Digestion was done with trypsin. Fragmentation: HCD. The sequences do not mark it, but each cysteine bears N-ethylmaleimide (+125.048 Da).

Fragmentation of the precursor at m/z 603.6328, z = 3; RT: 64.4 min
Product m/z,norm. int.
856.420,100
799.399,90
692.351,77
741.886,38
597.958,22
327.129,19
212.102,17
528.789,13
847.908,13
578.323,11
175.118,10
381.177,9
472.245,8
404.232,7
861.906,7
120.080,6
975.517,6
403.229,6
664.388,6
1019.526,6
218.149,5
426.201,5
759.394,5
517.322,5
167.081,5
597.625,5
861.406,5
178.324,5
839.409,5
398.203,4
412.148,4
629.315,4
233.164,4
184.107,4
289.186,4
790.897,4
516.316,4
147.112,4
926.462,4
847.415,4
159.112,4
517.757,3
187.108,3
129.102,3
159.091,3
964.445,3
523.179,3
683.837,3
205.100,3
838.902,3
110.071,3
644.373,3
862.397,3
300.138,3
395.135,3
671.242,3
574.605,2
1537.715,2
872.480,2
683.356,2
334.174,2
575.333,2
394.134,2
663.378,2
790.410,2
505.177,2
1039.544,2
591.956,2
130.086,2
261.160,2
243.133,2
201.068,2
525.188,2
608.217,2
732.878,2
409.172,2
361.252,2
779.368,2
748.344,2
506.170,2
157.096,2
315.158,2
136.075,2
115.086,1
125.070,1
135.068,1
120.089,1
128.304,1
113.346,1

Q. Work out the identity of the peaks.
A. immonium H (110.071), immonium Y (136.075), y1 (175.118), a2 (184.107), b2 (212.102), y5(2+) (315.158), b3 (327.129), a4 (398.203), b4-17 (409.172), b4 (426.201), y8(2+) (472.245), y9(2+) (528.789), y10(2+) (578.323), p-18(3+) (597.625), p-17(3+) (597.958), y5 (629.315), y11-17(2+) (683.837), y11(2+) (692.351), y12-18(2+) (732.878), y12(2+) (741.886), y13(2+) (799.399), y14-18(2+) (847.415), y14-17(2+) (847.908), y14(2+) (856.420), y8-17 (926.462), y9-17 (1039.544)

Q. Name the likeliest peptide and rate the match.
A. PNDVCVISARPYGHR [high, 99%]

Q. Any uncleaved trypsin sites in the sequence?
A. Count: 0.